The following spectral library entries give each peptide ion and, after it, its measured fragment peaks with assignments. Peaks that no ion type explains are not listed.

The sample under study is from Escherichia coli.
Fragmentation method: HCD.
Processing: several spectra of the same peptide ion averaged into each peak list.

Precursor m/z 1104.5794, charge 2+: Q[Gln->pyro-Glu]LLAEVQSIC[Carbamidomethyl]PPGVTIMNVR
175.119[8] = y1
185.128[2] = internal-LA
201.087[26] = internal-AE
211.107[2] = internal-EV-H2O
216.098[2] = internal-QS
228.134[4] = internal-VQ
229.118[1] = internal-EV
254.149[2] = internal-PGV
274.187[3] = y2
297.156[4] = internal-VQS-H2O
300.155[8] = internal-AEV
310.212[2] = a3
311.171[2] = internal-QSI-H2O
314.171[11] = internal-LAE
315.168[3] = internal-VQS
329.181[2] = internal-QSI
338.207[23] = b3
339.165[2] = internal-EVQ-H2O
351.203[2] = internal-PPGV
357.176[3] = internal-EVQ
381.250[3] = a4
388.230[5] = y3
409.244[37] = b4
413.239[2] = internal-LAEV
428.211[2] = internal-AEVQ
489.212[3] = internal-QSIC[Carbamidomethyl]
510.293[4] = a5
519.271[7] = y4
538.287[64] = b5
542.303[7] = y10(2+)
609.361[5] = a6
619.346[2] = b6-H2O
632.357[4] = y5
637.355[33] = b6
733.402[15] = y6
765.414[3] = b7
832.468[1] = y7
834.435[14] = b8-H2O
852.446[8] = b8
889.491[2] = y8
947.518[4] = b9-H2O
986.545[8] = y9
1065.585[2] = y10-H2O
1066.574[5] = y10-NH3
1083.597[100] = y10
1226.609[4] = y11-NH3
1243.629[84] = y11
1356.712[14] = y12
1443.744[26] = y13
1553.792[2] = y14-H2O
1554.783[4] = y14-NH3
1571.804[17] = y14
1670.871[5] = y15
ID confidence: secure

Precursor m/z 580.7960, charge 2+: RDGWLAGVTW
86.097[100] = L/I immonium
159.092[26] = W immonium
205.097[72] = y1
258.144[9] = internal-GVT
288.133[5] = y2-H2O
306.144[75] = y2
600.326[5] = a5
628.320[7] = b5
699.357[10] = b6
756.378[38] = b7
827.451[52] = a8
855.447[29] = b8
928.500[14] = a9
956.494[10] = b9
ID confidence: secure